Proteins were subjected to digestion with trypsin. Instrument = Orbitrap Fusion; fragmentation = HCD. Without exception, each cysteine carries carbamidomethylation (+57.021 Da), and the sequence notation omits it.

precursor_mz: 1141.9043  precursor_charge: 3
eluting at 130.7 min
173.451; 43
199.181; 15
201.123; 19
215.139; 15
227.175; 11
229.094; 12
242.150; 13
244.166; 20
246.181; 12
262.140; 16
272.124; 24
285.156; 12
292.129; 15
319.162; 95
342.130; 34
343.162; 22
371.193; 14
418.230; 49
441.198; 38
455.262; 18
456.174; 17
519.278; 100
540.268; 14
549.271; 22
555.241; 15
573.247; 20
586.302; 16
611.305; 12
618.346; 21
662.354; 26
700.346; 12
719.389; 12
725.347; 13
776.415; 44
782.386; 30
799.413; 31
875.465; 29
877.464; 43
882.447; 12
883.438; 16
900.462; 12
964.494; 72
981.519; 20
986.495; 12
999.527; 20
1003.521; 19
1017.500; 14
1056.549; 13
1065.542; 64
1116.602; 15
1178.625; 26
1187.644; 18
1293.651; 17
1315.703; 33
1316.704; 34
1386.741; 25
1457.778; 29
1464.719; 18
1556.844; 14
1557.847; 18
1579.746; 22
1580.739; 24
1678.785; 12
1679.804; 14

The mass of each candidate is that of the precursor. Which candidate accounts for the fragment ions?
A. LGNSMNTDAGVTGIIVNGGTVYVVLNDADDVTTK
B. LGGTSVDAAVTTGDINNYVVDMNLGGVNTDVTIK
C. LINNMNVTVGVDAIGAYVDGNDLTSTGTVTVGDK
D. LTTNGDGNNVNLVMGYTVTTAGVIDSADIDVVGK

Option C, LINNMNVTVGVDAIGAYVDGNDLTSTGTVTVGDK. Number of matched b and y ions: 1 for A, 0 for B, 22 for C and 2 for D.

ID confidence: firm, 99%
Peaks accounted for:
a2 199.181
int. VT 201.123
int. LT 215.139
b2 227.175
int. NN 229.094
int. AIG 242.150
y2 262.140
int. GVD 272.124
int. GAY 292.129
y3 319.162
int. NDL 343.162
int. VGVD 371.193
y4 418.230
b4 455.262
y5 519.278
b5 586.302
y6 618.346
b6 700.346
y7 719.389
y8 776.415
b7-NH3 782.386
b7 799.413
y9 877.464
b8-H2O 882.447
b8-NH3 883.438
b8 900.462
y10 964.494
b9-H2O 981.519
b9 999.527
b10 1056.549
y11 1065.542
y12 1178.625
y13 1293.651
y15 1464.719
y16 1579.746
y16 isotope 1580.739